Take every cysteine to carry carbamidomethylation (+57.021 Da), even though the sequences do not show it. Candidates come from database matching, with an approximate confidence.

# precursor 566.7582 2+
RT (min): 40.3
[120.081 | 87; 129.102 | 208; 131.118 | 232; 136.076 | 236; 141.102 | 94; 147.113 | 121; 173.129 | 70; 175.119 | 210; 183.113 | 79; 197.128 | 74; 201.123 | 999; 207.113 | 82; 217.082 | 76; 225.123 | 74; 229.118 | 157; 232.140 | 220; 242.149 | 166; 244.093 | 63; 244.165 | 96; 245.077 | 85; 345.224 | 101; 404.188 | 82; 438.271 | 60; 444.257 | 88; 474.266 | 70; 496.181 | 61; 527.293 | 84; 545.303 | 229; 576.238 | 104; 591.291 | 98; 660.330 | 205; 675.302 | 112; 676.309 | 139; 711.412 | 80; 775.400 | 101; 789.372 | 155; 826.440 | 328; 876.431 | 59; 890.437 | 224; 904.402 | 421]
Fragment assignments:
  175.119 y1
  232.140 y2
  345.224 y3
  474.266 y4
  545.303 y5
  660.330 y6
  789.372 y7
  904.402 y8
  229.118 b2
  527.293 y5-H2O
  201.123 a2
  217.082 internal DE-CO
  245.077 internal DE
Candidates, best first: {"DLDEDAEIGR": "near certain"}
Precursor error: -2.2 ppm | Intensity explained: 48% | Bonds covered: 8 of 9 | Protein: Phytoene synthase (crtB, Q1LFR0) | Residues: 170-179 | Taxon: Cupriavidus metallidurans | Precursor neutral mass: 1131.502 Da

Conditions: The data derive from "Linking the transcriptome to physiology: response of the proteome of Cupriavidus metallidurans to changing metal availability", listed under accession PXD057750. Species: Cupriavidus metallidurans CH34. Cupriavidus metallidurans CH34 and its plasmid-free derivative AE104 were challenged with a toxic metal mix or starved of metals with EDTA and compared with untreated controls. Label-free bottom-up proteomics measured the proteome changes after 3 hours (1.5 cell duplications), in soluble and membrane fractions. Conditions of this sample: medium: Tris-buffered mineral salt medium with sodium gluconate. Proteolytic enzyme: trypsin. For these measurements the instrument was Orbitrap Exploris 480 and fragmentation was done by HCD.